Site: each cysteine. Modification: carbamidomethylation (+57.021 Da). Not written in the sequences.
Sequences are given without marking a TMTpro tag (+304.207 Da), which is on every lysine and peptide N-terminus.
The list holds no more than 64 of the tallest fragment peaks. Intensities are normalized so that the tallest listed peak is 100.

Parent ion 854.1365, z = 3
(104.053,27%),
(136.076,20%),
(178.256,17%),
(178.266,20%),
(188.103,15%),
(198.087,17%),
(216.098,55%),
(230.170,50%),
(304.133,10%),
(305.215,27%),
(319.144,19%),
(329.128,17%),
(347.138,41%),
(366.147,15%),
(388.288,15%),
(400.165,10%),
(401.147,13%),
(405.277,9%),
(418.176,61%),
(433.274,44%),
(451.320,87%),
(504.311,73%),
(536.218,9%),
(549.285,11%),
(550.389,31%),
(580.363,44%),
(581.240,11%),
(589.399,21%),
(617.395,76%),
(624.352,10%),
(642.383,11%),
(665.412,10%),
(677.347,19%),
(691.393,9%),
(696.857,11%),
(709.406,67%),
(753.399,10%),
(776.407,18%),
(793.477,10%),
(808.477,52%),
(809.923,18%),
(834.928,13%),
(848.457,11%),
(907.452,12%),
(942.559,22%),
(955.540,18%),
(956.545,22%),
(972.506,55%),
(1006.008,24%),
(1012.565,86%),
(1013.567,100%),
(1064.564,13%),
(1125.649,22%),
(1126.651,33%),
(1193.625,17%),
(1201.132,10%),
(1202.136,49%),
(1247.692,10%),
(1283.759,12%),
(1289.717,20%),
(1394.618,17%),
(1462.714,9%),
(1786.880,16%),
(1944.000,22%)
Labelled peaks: nothing assigned
Possible peptides: no peptide assigned

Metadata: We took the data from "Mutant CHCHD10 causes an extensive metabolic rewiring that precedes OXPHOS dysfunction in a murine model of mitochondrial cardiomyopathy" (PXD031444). Sample from Mus musculus. Conditions of this sample: material: heart. The digestion used trypsin. Acquisition: HCD on Orbitrap Fusion Lumos.